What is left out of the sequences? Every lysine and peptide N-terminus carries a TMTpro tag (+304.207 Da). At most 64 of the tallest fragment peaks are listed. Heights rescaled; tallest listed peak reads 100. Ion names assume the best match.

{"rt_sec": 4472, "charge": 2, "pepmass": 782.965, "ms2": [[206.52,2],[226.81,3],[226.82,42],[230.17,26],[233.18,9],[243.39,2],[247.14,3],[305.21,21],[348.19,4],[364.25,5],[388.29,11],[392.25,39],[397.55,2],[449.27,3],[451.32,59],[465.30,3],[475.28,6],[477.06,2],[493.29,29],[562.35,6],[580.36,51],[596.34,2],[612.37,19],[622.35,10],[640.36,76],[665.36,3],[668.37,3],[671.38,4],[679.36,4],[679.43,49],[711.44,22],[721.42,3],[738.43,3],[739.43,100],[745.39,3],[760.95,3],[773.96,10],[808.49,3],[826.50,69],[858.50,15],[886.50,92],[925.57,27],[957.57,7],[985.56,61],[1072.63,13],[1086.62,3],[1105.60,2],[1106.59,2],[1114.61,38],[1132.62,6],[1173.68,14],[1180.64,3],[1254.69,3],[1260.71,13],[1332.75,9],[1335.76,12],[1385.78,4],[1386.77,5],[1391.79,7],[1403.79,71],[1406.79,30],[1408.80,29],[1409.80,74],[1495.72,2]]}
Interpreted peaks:
739.43 b4
886.50 b5
640.36 b3
826.50 y4
985.56 b6
451.32 y1
580.36 y2
679.43 y3
392.25 b1
1114.61 b7
493.29 b2
925.57 y5
711.44 a4
305.21 tag ion
612.37 a3
858.50 a5
1173.68 y7
1072.63 y6
622.35 b3-H2O
773.96 p-H2O++
957.57 a6
475.28 b2-H2O
562.35 y2-H2O
364.25 a1
348.19 int TFV
465.30 a2
721.42 b4-H2O
1086.62 a7
808.49 y4-H2O
247.14 int FV
Call: STFVFVEK
Estimated confidence: very high
Mods: only the fixed ones
Formula: C62[13C]14H119N11[15N]4O19
Monoisotopic mass: 1563.9158 Da
Explained intensity: 68%
Bonds covered: 7 of 7
Organism: Bdellovibrio bacteriovorus
Stretches of unproven order: none

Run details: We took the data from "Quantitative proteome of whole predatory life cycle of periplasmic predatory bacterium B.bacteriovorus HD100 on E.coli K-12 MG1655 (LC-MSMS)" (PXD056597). Species: Bdellovibrio bacteriovorus HD100. Conditions of this sample: strain: HD100 and K-12 MG1655; material: cell pellet; genotype: wild type; medium: Ca/HEPES buffer. The sample was digested using trypsin. MS instrument: Orbitrap Fusion Lumos.